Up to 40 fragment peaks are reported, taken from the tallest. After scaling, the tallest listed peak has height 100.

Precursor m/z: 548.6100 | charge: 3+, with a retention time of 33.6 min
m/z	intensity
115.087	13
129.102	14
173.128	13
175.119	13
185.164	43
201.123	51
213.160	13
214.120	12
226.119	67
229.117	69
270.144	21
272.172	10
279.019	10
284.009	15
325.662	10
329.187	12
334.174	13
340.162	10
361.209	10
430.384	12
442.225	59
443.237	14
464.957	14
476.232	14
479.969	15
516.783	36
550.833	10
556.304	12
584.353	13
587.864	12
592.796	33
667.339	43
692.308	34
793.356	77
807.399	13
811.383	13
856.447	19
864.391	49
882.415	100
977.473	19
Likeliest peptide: VEVNPQLATSEEEAK, 0.99
Mods: none; Chemical formula: C69H114N18O28; Error: +1.9 ppm; Protein: Arginase-2, mitochondrial (ARG2, P78540); Location: 295-309; Observed mass: 1642.808 Da
Labelled peaks: 129.102 (y1-H2O+), 201.123 (a2+), 214.120 (internal VN), 226.119 (internal PQ), 229.117 (b2+), 340.162 (internal NPQ), 442.225 (b4+), 476.232 (y4+), 592.796 (y11-H2O++), 667.339 (b6+), 692.308 (y6+), 793.356 (y7+), 864.391 (y8+), 977.473 (y9+)

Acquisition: Material from Homo sapiens was analysed. The spectra were recorded with HCD fragmentation.